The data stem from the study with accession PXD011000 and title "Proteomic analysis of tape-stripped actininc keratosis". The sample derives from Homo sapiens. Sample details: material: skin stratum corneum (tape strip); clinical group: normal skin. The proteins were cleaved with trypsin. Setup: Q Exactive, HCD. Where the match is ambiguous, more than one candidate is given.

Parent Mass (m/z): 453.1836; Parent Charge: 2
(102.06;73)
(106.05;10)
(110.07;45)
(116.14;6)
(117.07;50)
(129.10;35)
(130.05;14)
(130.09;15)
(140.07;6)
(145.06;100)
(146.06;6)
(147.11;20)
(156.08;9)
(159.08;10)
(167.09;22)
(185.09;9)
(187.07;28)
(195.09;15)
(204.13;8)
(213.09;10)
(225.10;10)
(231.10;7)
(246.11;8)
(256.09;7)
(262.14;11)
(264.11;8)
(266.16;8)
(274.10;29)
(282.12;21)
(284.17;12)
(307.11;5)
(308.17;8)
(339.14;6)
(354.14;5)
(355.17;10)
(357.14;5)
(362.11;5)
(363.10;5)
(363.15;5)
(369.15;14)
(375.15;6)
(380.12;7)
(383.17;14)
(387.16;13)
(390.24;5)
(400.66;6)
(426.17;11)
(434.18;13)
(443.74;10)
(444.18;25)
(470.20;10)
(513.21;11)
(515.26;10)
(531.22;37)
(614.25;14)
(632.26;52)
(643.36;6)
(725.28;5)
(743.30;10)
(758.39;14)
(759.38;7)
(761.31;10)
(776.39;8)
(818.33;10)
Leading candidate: SGETSGHSGS
Posterior probability: 99%
Other possibilities: none in contention
Modified residues: none | Molecular formula: C33H52N12O18 | Theoretical neutral mass: 904.3523 Da | Precursor error: +0.4 ppm | Bonds covered: 8 of 9 | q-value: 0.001 | Taxon: Homo sapiens | Neutral mass: 904.353 Da | Cleavage: one end was not made by the enzyme
Annotation:
102.06	immonium E
106.05	y1
110.07	immonium H
117.07	a2
145.06	b2
159.08	internal-GE-CO
167.09	internal-GH-CO
187.07	internal-GE
195.09	internal-GH
213.09	internal-ET-H2O
225.10	internal-HS
231.10	internal-ET
246.11	a3
256.09	b3-H2O
264.11	internal-SGH-H2O
274.10	b3
282.12	internal-SGH
357.14	b4-H2O
363.15	b8-H2O++
369.15	y4-H2O
375.15	b4
383.17	internal-TSGH
387.16	y4
400.66	b9++
426.17	y5-H2O
444.18	y5
513.21	y6-H2O
531.22	y6
614.25	y7-H2O
632.26	y7
725.28	b8-H2O
743.30	b8
761.31	y8
818.33	y9